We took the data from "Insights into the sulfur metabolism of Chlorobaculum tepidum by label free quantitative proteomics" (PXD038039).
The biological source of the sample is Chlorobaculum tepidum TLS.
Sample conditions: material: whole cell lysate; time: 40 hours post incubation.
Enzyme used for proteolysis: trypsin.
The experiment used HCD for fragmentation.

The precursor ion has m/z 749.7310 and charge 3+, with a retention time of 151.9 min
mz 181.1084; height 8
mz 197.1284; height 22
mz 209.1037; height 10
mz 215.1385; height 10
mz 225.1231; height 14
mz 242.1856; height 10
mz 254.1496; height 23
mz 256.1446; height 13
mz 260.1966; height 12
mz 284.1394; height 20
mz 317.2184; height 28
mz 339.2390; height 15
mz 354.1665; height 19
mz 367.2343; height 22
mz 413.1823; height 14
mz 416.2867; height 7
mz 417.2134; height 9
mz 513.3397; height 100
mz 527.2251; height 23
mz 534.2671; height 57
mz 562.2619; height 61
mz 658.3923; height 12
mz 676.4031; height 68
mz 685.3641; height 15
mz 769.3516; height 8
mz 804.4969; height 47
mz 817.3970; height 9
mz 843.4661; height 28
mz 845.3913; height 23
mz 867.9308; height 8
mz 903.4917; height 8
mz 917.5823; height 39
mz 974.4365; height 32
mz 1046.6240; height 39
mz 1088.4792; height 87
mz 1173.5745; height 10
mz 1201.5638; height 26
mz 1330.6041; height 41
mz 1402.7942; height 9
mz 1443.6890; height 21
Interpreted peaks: {"260.1966": "y2", "317.2184": "y3", "416.2867": "y4", "513.3397": "y5", "676.4031": "y6", "804.4969": "y7", "917.5823": "y8", "1046.6240": "y9", "1402.7942": "y12", "843.4661": "y14^2", "225.1231": "b2", "354.1665": "b3", "562.2619": "b5", "845.3913": "b7", "974.4365": "b8", "1088.4792": "b9", "1201.5638": "b10", "1330.6041": "b11", "1443.6890": "b12", "867.9308": "b14^2", "242.1856": "y2-18", "197.1284": "a2", "534.2671": "a5", "817.3970": "a7", "1173.5745": "a10", "181.1084": "int. AH-28", "209.1037": "int. AH", "254.1496": "int. PVG", "256.1446": "int. PW-28", "284.1394": "int. PW", "367.2343": "int. PVGI", "413.1823": "int. PWE", "417.2134": "int. YPVG", "527.2251": "int. PWEN", "769.3516": "int. PWENIE"}
Likeliest peptide: [Gln->pyro-Glu]-QLEAHPWENIEIKYPVGIK
Confidence: almost certain
Elemental formula: C106H159N25O29; Share of listed intensity explained: 94%; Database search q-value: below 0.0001; Protein match: 30S ribosomal protein S1 (rpsA, Q8KFN4); Protein positions: 252-270; Organism: Chlorobaculum tepidum; Neutral mass: 2246.171 Da; Residues whose order the peaks leave open: Q1-L2, A4-H5, P6-W7, I18-K19